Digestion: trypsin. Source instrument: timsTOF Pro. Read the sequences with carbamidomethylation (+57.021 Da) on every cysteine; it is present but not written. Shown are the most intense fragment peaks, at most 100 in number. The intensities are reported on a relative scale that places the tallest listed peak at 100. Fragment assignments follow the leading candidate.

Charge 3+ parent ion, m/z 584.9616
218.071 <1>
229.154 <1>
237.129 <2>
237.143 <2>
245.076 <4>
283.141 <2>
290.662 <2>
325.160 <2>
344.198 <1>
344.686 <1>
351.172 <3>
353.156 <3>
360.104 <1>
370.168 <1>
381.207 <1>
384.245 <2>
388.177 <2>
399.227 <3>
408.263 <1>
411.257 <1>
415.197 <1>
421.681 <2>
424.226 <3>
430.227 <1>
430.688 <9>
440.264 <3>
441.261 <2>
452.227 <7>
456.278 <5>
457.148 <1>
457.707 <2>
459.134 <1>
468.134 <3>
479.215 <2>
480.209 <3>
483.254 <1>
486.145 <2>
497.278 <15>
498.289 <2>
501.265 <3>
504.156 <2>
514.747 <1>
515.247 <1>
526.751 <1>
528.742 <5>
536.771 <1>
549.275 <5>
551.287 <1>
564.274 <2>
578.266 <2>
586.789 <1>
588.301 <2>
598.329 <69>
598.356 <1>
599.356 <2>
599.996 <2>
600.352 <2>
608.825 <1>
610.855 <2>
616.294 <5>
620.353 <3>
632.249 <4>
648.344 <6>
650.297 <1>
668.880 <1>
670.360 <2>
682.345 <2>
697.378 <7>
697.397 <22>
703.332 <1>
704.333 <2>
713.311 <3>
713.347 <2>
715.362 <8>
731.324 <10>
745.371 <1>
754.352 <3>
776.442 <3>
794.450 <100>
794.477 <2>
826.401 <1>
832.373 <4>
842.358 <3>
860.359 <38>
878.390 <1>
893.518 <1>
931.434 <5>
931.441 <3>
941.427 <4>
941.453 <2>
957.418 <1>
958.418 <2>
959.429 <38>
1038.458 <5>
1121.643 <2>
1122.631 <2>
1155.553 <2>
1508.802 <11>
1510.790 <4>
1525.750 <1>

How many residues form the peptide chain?
Residues: 17.

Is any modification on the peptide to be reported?
No.

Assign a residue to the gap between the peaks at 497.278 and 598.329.
The difference is 101.051, which corresponds to threonine (T), residue mass 101.048.

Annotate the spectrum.
440.264 -> y4+; 497.278 -> y5+ +G; 598.329 -> y6+ +T; 697.397 -> y7+ +V; 794.450 -> y8+ +P; 893.518 -> y9+ +V; 668.880 -> y13++; 1508.802 -> y15+ +DG; 245.076 -> b2+ +DE; 360.104 -> b3+ +D; 504.156 -> b5+ +GS; 632.249 -> b6+ +K; 731.324 -> b7+ +V; 860.359 -> b8+ +E; 430.688 -> b8++; 959.429 -> b9+ +V; 528.742 -> b10++ +P; 1155.553 -> b11+ +V; 754.352 -> b15++; 229.154 -> y2-NH3+; 290.662 -> y6-H2O++; 776.442 -> y8-H2O+; 486.145 -> b5-H2O+; 713.311 -> b7-H2O+; 842.358 -> b8-H2O+; 421.681 -> b8-H2O++; 941.427 -> b9-H2O+; 931.434 -> a9+; 353.156 -> internal TGGH; 456.278 -> internal KVEV; 549.275 -> internal PVTGGH

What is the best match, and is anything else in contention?
DEDGSKVEVPVTGGHVK (0.99)

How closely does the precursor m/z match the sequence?
The error is -3.4 ppm relative to the theoretical m/z of 584.9636.

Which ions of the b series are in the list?
b2, b3, b5, b6, b7, b8, b9, b10, b11 and b15.

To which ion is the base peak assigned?
m/z 794.450 is assigned as y8+, that is, the last 8 residues (PVTGGHVK), charge 1+.

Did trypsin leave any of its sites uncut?
1 in total, after K6.